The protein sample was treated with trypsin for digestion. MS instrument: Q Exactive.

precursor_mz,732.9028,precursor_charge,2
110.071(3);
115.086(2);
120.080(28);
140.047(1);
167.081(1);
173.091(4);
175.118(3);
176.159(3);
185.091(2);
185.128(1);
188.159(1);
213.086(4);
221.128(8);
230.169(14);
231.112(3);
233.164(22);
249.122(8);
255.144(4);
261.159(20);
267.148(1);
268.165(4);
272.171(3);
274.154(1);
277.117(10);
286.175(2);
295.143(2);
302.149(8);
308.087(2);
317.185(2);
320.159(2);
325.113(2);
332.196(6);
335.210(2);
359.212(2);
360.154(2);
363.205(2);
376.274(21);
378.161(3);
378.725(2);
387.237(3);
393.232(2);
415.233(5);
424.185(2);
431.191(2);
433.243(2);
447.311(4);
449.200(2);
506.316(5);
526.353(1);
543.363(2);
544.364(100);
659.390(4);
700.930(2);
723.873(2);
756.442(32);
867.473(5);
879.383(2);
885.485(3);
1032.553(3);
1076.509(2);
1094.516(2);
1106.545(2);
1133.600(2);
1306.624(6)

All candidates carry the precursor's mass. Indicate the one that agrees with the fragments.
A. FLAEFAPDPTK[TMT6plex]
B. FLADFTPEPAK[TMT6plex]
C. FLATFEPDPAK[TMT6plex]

Answer: C
b and y ions matched: 4 for A, 6 for B and 12 for C.

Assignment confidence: 0.99
Fragment ions:
376.27	y1
447.31	y2
544.36	y3
659.39	y4
756.44	y5
378.73	y5(2+)
885.49	y6
1032.55	y7
1133.60	y8
261.16	b2
332.20	b3
433.24	b4
526.35	y3-H2O
867.47	y6-H2O
415.23	b4-H2O
233.16	a2
173.09	internal AT
185.09	internal PD-CO
185.13	internal LA
213.09	internal PD
221.13	internal TF-CO
231.11	internal TF-H2O
249.12	internal TF
268.17	internal LAT-H2O
277.12	internal FE
286.18	internal LAT
302.15	internal ATF-H2O
320.16	internal ATF
449.20	internal ATFE
120.08	imm(F)
230.17	whole tag